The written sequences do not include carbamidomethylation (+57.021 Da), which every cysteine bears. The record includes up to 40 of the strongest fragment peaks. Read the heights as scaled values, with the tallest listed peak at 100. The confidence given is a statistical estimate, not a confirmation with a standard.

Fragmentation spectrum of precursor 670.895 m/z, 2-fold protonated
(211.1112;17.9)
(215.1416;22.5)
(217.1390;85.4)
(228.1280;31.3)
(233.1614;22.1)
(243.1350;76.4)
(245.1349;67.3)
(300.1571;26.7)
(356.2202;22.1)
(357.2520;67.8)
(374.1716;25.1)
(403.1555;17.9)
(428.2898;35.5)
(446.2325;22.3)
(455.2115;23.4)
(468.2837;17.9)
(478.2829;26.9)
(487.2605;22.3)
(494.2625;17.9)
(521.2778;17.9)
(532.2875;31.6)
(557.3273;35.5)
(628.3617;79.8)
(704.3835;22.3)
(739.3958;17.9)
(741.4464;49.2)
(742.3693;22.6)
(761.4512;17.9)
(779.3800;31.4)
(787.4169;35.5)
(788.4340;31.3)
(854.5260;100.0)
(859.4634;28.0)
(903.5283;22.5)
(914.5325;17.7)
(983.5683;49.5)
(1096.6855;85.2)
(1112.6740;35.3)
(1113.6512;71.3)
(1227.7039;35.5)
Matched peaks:
  217.14 a2
  243.14 LE internal
  245.13 b2
  356.22 LEL internal
  357.25 y3
  374.17 MLE internal
  428.29 y4
  487.26 b4
  557.33 y5
  628.36 y6
  741.45 y7
  854.53 y8
  983.57 y9
  1227.70 y11
Putative IDs:
* IMLELIAEAPIK (prob. 99%)
Mods: none; Theoretical neutral mass: 1339.7785 Da; Matched intensity: 51%; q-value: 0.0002; Measured neutral mass: 1339.775 Da; Order taken from the database: P10-K12

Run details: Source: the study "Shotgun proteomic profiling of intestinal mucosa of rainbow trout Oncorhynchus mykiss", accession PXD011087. The material is from Oncorhynchus mykiss. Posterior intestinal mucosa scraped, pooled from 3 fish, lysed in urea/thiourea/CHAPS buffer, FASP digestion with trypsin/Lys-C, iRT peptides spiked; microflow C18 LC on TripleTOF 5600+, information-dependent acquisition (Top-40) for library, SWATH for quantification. Sample details: material: posterior intestinal mucosa; treatment: Yersinia ruckeri biotype 1 (CSF007-82) bath exposure; time: 3 days post exposure; extract: FASP tryptic digest. The sample was digested using trypsin. Spectra from TripleTOF 5600.